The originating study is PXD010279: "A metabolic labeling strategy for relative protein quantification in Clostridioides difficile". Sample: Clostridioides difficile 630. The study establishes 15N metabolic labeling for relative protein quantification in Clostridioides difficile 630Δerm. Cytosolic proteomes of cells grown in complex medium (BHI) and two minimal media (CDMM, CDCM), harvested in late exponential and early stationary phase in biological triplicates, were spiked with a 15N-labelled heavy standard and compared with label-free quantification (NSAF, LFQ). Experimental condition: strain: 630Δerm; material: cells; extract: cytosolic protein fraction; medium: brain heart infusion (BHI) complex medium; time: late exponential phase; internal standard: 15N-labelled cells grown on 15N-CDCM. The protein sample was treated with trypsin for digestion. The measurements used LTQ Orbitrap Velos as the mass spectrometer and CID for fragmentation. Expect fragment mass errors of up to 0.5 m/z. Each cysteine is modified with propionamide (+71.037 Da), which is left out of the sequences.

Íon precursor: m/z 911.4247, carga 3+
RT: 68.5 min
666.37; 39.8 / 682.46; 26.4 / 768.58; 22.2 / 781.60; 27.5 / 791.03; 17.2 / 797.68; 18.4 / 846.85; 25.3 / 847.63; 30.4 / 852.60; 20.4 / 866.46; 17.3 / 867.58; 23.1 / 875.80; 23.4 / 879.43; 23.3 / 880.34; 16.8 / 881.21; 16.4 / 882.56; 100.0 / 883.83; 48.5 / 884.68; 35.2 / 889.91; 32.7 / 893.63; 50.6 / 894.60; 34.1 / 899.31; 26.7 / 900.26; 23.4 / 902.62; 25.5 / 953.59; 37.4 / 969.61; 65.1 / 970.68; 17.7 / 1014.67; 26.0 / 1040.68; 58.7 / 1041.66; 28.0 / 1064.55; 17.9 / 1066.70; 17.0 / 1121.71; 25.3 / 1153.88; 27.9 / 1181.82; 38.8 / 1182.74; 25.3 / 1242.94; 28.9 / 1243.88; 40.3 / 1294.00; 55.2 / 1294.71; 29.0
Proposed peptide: FTIETIM(ox)NPDNASEIASNYEDITK
Estimated confidence: 0.90
Modifications: oxidation on M7; Formula: C117H182N28O45S; Explained intensity: 47%; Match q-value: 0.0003; From protein: ABC-type transport system, oligopeptide-family extracellular solute-binding protein (oppA, Q18A51); Organism: Clostridioides difficile; Precursor neutral mass: 2731.252 Da; Order taken from the database: F1-T2, I3-E4, T5-I6, P9-A12, S13-E14, E20-T23
Fragment annotation: b12++ (682.46); y6 (768.58); b14-H2O++ (781.60); b7 (852.60); y7 (882.56); y16++ (883.83); y8 (969.61); y8 isotope (970.68); y18++ (1014.67); y9 (1040.68); y9 isotope (1041.66); b19++ (1064.55); y20++ (1121.71); y10 (1153.88); y22++ (1242.94); b23++ (1294.00)